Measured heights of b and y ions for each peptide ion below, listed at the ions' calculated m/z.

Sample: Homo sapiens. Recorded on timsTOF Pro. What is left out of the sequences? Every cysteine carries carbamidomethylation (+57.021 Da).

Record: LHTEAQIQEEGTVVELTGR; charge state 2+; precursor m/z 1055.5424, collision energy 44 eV
232.140:100 (y2)
251.150:67 (b2)
333.188:97 (y3)
352.198:97 (b3)
481.241:67 (b4)
552.278:36 (b5)
575.315:56 (y5)
674.383:53 (y6)
680.336:26 (b6)
793.420:45 (b7)
921.479:41 (b8)
1050.521:28 (b9)
1060.563:28 (y10)
1317.664:6 (y12)

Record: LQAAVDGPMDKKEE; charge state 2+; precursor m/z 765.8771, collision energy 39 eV
242.150:57 (b2)
313.187:43 (b3)
384.224:82 (b4)
405.198:38 (y3)
483.293:68 (b5)
533.293:47 (y4)
598.320:48 (b6)
648.320:25 (y5)
779.360:61 (y6)
876.413:78 (y7)
933.435:94 (y8)
1048.462:64 (y9)
1126.556:40 (b11)
1147.530:100 (y10)
1218.567:17 (y11)
1254.651:28 (b12)
1289.604:35 (y12)

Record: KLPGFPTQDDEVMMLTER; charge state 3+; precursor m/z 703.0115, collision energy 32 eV
242.186:60 (b2)
405.209:92 (y3)
518.293:46 (y4)
614.796:64 (b11(2+))
649.334:100 (y5)
664.330:83 (b12(2+))
741.429:39 (b7)
780.374:77 (y6)
782.853:7 (y13(2+))
795.371:42 (b14(2+))
869.488:40 (b8)
879.443:56 (y7)
933.424:35 (y16(2+))
984.515:39 (b9)
1008.485:32 (y8)
1099.542:62 (b10)
1123.512:16 (y9)
1228.584:33 (b11)
1238.539:23 (y10)

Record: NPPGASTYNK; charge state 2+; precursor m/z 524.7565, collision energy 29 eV
261.156:51 (y2)
309.156:40 (b3)
424.219:71 (y3)
524.246:65 (b6)
525.267:47 (y4)
612.299:49 (y5)
683.336:30 (y6)
740.357:35 (y7)
788.357:21 (b8)
837.410:100 (y8)

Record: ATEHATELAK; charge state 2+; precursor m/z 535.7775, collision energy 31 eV
439.194:37 (b4)
460.277:68 (y4)
510.231:100 (b5)
561.324:53 (y5)
611.278:44 (b6)
632.361:65 (y6)
740.321:60 (b7)
769.420:50 (y7)
853.405:37 (b8)
898.463:65 (y8)

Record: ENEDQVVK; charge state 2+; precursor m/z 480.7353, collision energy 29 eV
244.093:68 (b2)
246.181:62 (y2)
345.250:31 (y3)
373.135:68 (b3)
473.308:48 (y4)
488.162:39 (b4)
588.335:70 (y5)
717.378:100 (y6)
831.421:55 (y7)